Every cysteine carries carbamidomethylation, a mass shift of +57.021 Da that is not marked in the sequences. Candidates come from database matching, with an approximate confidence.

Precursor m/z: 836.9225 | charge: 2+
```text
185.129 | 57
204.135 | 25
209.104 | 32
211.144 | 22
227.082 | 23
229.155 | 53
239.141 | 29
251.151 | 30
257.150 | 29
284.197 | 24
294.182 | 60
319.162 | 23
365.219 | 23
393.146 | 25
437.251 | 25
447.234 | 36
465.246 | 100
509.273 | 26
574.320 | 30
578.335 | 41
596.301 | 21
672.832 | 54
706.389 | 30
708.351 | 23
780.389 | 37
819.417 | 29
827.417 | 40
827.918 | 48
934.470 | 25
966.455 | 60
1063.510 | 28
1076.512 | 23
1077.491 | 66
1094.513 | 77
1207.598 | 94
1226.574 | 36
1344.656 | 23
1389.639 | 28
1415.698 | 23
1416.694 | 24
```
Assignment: IAVYYESLCPDSKK
Confidence in the match: 90%
Modifications: only the fixed ones
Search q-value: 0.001
Observed mass: 1671.830 Da
Fragment matches: 185.129 [b(2)+], 827.918 [prec-H2O++], 1226.574 [y(10)+], 574.320 [y(5)+], 1389.639 [y(11)+], 1063.510 [y(9)+], 934.470 [y(8)+], 284.197 [b(3)+]

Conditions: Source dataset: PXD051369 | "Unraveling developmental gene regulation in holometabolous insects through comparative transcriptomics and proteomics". The biological source of the sample is Bombyx mori. The sample: material: whole animal; time: egg, freshly laid (white); stage: egg. The protease here was trypsin. Instrument: Orbitrap Exploris 480, HCD.